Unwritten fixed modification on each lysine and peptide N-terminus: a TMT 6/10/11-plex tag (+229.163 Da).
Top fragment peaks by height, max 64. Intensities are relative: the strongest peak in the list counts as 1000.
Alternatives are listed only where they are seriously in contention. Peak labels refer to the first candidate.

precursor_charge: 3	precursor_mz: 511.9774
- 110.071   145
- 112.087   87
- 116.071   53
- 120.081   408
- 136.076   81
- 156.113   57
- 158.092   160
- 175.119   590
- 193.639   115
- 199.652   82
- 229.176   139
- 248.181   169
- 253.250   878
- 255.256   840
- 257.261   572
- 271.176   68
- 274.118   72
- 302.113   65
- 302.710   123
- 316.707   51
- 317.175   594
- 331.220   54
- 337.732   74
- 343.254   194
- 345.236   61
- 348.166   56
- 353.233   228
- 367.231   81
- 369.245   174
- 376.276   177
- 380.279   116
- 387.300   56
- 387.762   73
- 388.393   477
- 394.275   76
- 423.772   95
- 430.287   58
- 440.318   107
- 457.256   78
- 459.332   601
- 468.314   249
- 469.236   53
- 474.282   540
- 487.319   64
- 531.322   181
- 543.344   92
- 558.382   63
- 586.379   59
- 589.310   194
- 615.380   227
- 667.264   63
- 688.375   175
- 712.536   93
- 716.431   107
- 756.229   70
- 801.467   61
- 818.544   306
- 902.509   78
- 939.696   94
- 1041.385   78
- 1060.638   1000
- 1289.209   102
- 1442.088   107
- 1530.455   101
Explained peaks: 175.119 y1 | 474.282 y3 | 589.310 y4 | 688.375 y5 | 801.467 y6 | 902.509 y7 | 193.639 b1^2 | 316.707 b3^2 | 367.231 b4^2 | 423.772 b5^2 | 1060.638 b7 | 158.092 y1-17 | 271.176 y2-17 | 457.256 y3-17 | 468.314 b2-17 | 615.380 b3-17 | 716.431 b4-17 | 112.087 immonium R-17 | 120.081 immonium F
Matches:
#1 RVFTIVDWLR (prob. 99%)
Elemental formula: C70[13C]4H117N18[15N]O16 | Calculated monoisotopic mass: 1532.9030 Da | Bonds covered: 7 of 9 | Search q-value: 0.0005 | Organism: Pisum sativum | Neutral mass: 1532.910 Da

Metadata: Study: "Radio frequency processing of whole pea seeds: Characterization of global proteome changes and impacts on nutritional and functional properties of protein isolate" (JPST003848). This sample is of Lathyrus oleraceus subsp. oleraceus origin. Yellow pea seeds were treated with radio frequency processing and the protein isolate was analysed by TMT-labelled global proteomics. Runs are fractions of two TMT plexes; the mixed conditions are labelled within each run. Recorded for this sample: material: seed protein isolate. The proteins had been digested by trypsin. Instrument: Q Exactive.